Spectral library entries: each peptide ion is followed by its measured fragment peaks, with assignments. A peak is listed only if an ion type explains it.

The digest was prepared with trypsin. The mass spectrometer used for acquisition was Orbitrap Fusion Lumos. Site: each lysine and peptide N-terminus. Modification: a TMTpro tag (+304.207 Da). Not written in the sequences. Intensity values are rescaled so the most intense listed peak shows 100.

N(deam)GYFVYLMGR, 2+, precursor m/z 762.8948
215.113 3 y(2)-NH3
232.140 2 y(2)
245.133 2 int(LM)
249.159 2 int(YL-CO)
277.153 2 int(YL)
305.215 4 intact tag
346.154 3 y(3)-NH3
363.179 4 y(3)
368.160 4 int(GYF)
420.241 30 b(1)
467.228 4 int(GYFV)
476.265 3 y(4)
639.328 4 y(5)
640.324 5 b(3)
738.395 3 y(6)
787.393 13 b(4)
885.461 4 y(7)
886.460 15 b(5)
1048.516 3 y(8)
1049.522 10 b(6)
1105.547 100 y(9)
1162.604 2 b(7)
Posterior probability: 0.99

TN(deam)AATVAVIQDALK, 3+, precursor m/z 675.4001
305.214 12 intact tag
357.175 14 int(IQD)
451.319 100 y(1)
564.404 36 y(2)
635.439 20 y(3)
663.361 20 b(4)
746.399 42 b(5)-H2O
750.467 29 y(4)
764.408 51 b(5)
863.477 20 b(6)
878.525 15 y(5)
934.517 37 b(7)
991.607 9 y(6)
1033.580 23 b(8)
Posterior probability: 0.95

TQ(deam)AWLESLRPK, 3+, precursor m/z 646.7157
305.214 34 intact tag
406.261 14 b(1)
451.319 100 y(1)
452.797 24 y(5)++
535.308 12 b(2)
548.372 63 y(2)
606.340 36 b(3)
687.451 15 y(3)-NH3
695.883 18 b(9)++
792.422 28 b(4)
905.501 13 b(5)
1146.719 14 y(7)
1403.826 12 y(9)
Posterior probability: 0.99